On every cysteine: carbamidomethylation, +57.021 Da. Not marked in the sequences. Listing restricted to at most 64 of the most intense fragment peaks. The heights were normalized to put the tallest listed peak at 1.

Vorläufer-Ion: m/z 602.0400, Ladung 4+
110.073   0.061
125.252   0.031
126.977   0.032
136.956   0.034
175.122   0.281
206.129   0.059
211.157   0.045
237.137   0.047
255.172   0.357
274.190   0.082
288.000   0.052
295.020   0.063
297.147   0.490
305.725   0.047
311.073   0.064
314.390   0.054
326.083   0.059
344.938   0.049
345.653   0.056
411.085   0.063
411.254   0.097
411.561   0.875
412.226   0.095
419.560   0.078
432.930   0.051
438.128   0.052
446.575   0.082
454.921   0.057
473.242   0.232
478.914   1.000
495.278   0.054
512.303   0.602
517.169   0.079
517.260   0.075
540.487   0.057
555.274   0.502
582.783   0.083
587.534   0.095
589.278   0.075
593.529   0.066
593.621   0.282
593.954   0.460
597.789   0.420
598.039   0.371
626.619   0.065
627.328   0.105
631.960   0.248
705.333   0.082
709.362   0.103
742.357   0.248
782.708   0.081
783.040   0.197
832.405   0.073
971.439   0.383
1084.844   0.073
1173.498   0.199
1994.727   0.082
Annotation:
- 175.122: y(1)
- 274.190: y(2)
- 411.254: y(3)
- 206.129: y(3)^2+
- 512.303: y(4)
- 627.328: y(5)
- 742.357: y(6)
- 971.439: y(8)
- 1173.498: y(10)
- 255.172: b(4)^2+
- 411.561: b(10)^3+
- 478.914: b(12)^3+
- 832.405: b(14)^2+
- 555.274: b(14)^3+
- 593.621: b(15)^3+
- 631.960: b(16)^3+
- 495.278: y(4)-17
- 709.362: b(12)-17^2+
- 597.789: precursor-17^4+
- 237.137: internal HV
- 110.073: immonium H
- 593.954: b(15)^3+ M+1
- 598.039: precursor-17^4+ M+1
Top hit: RVPRPPEREDSDNDDDTHVR (90%)
Modified residues: none
Chemical formula: C96H153N35O38
Calculated monoisotopic mass: 2404.1116 Da
Mass error: +8.0 ppm
Protein match: Insulin receptor substrate 4 (IRS4, O14654)
Protein's organism: Homo sapiens
Observed mass: 2404.131 Da
Order not shown by the fragments: R1-R4, P5-D10, S11-D12, N13-D14

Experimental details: Material from Homo sapiens was analysed. Digestion was done with trypsin. The technique used to fragment the peptides was HCD.